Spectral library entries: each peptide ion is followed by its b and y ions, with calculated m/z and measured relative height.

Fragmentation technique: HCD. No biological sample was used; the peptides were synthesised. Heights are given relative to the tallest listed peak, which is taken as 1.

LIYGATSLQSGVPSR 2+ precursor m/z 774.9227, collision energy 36
{359.20, 1.00} (y3); {1322.67, 0.73} (y13); {1159.61, 0.65} (y12)
{1031.55, 0.61} (y10); {930.50, 0.54} (y9); {602.33, 0.50} (y6)
{730.38, 0.50} (y7); {227.18, 0.44} (b2); {843.47, 0.33} (y8)
{515.29, 0.23} (y5); {1102.59, 0.22} (y11); {175.12, 0.18} (y1)
{458.27, 0.07} (y4); {447.26, 0.04} (b4); {262.15, 0.04} (y2)
{518.30, 0.02} (b5); {1435.75, 0.02} (y14); {390.24, 0.01} (b3)
{706.38, 0.01} (b7)

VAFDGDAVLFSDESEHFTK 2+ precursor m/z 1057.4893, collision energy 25
{1339.62, 1.00} (y11); {1226.53, 0.80} (y10); {1079.46, 0.48} (y9)
{775.36, 0.35} (b8); {676.29, 0.33} (b7); {972.44, 0.29} (y17 2+)
{1438.68, 0.28} (y12); {898.90, 0.16} (y16 2+); {605.26, 0.15} (b6)
{841.39, 0.15} (y15 2+); {532.29, 0.15} (y4); {992.43, 0.13} (y8)
{877.41, 0.12} (y7); {1681.77, 0.12} (y15); {433.21, 0.10} (b4)
{748.36, 0.10} (y6); {661.33, 0.10} (y5); {888.45, 0.09} (b9)

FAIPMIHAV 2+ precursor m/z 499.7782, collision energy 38
{219.11, 1.00} (b2); {326.18, 0.94} (y3); {667.36, 0.45} (y6)
{118.09, 0.40} (y1); {334.18, 0.28} (y6 2+); {439.27, 0.18} (y4)
{570.31, 0.14} (y5); {189.12, 0.09} (y2)

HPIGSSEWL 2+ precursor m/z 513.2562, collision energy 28
{708.33, 1.00} (b7); {132.10, 0.81} (y1); {894.41, 0.48} (b8)
{318.18, 0.26} (y2); {235.12, 0.25} (b2)

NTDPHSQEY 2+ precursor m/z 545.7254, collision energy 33
{760.33, 1.00} (y6); {182.08, 0.76} (y1); {216.10, 0.50} (b2)
{663.27, 0.22} (y5); {875.35, 0.18} (y7); {780.33, 0.11} (b7)
{909.37, 0.11} (b8); {976.40, 0.08} (y8); {565.24, 0.07} (b5)
{332.14, 0.06} (y5 2+); {526.21, 0.05} (y4); {652.27, 0.04} (b6)
{331.12, 0.04} (b3); {311.12, 0.03} (y2)

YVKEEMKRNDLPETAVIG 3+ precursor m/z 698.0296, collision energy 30
{902.95, 1.00} (b15 2+); {952.48, 0.76} (b16 2+); {189.12, 0.38} (y2)
{867.43, 0.15} (b14 2+); {816.91, 0.09} (b13 2+); {703.86, 0.07} (b11 2+)
{1406.71, 0.05} (b11); {649.32, 0.04} (b5); {520.28, 0.04} (b4)
{263.14, 0.04} (b2); {647.32, 0.03} (b10 2+)

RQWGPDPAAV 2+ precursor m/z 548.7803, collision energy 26
{908.44, 1.00} (b8); {740.35, 0.99} (b6); {454.72, 0.69} (b8 2+)
{419.20, 0.66} (b7 2+); {490.24, 0.53} (b9 2+); {189.12, 0.48} (y2)
{979.47, 0.41} (b9); {357.21, 0.28} (y4); {118.09, 0.17} (y1)
{370.68, 0.12} (b6 2+); {471.25, 0.09} (b3); {528.27, 0.08} (b4)
{285.17, 0.08} (b2); {837.40, 0.05} (b7); {626.31, 0.05} (y7)
{569.29, 0.03} (y6); {812.39, 0.03} (y8); {472.24, 0.02} (y5)
{625.32, 0.01} (b5); {260.16, 0.01} (y3)

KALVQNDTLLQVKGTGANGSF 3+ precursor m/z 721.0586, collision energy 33
{166.09, 1.00} (y1); {983.55, 0.36} (b9); {253.12, 0.36} (y2)
{870.47, 0.27} (b8); {1096.64, 0.19} (b10); {412.29, 0.15} (b4)
{769.42, 0.13} (b7); {1224.69, 0.12} (b11); {1323.76, 0.12} (b12)
{313.22, 0.08} (b3); {540.35, 0.08} (b5); {435.74, 0.08} (b8 2+)
{200.14, 0.06} (b2); {654.39, 0.04} (b6); {754.94, 0.03} (b14 2+)
{754.39, 0.03} (y15 2+); {548.82, 0.03} (b10 2+); {492.28, 0.03} (b9 2+)
{869.50, 0.02} (b17 2+); {805.47, 0.02} (b15 2+); {612.85, 0.02} (b11 2+)
{385.21, 0.02} (b7 2+); {310.14, 0.02} (y3)

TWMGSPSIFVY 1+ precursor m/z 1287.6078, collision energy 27
{725.39, 1.00} (y6); {1106.53, 0.65} (b10); {860.40, 0.39} (b8)
{1007.47, 0.26} (b9); {563.23, 0.20} (b5); {1000.48, 0.19} (y9)

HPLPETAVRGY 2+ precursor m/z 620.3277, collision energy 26
{892.45, 1.00} (y8); {235.12, 0.70} (b2); {1005.54, 0.55} (y9)
{551.80, 0.46} (y10 2+); {446.73, 0.40} (y8 2+); {1102.59, 0.36} (y10)
{348.20, 0.22} (b3); {503.27, 0.07} (y9 2+); {666.36, 0.07} (y6)
{501.28, 0.04} (b9 2+); {529.79, 0.03} (b10 2+); {795.40, 0.02} (y7)
{574.30, 0.01} (b5); {494.27, 0.01} (y4); {239.10, 0.01} (y2)
{565.31, 0.01} (y5); {395.20, 0.01} (y3); {182.08, 0.01} (y1)
{845.45, 0.01} (b8); {746.38, 0.01} (b7)

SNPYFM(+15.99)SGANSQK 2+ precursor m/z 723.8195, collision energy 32
{623.28, 1.00} (y11 2+); {985.44, 0.52} (y9); {691.34, 0.37} (y7)
{202.08, 0.33} (b2); {838.37, 0.30} (y8); {1148.50, 0.17} (y10)
{1245.56, 0.16} (y11); {604.30, 0.14} (y6); {362.20, 0.09} (y3)
{476.25, 0.09} (y4); {299.14, 0.08} (b3); {147.11, 0.08} (y1)
{493.22, 0.06} (y9 2+); {462.20, 0.05} (b4); {547.28, 0.04} (y5)
{275.17, 0.04} (y2); {574.76, 0.03} (y10 2+); {971.39, 0.02} (b9)
{609.27, 0.01} (b5); {419.69, 0.01} (y8 2+); {680.30, 0.01} (y12 2+)

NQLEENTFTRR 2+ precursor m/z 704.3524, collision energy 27
{243.11, 1.00} (b2); {462.24, 0.85} (y7 2+); {175.12, 0.73} (y1)
{583.30, 0.58} (y9 2+); {1233.59, 0.56} (b10); {794.43, 0.47} (y6)
{356.19, 0.27} (b3); {397.72, 0.21} (y6 2+); {485.24, 0.18} (b4)
{647.33, 0.18} (y10 2+)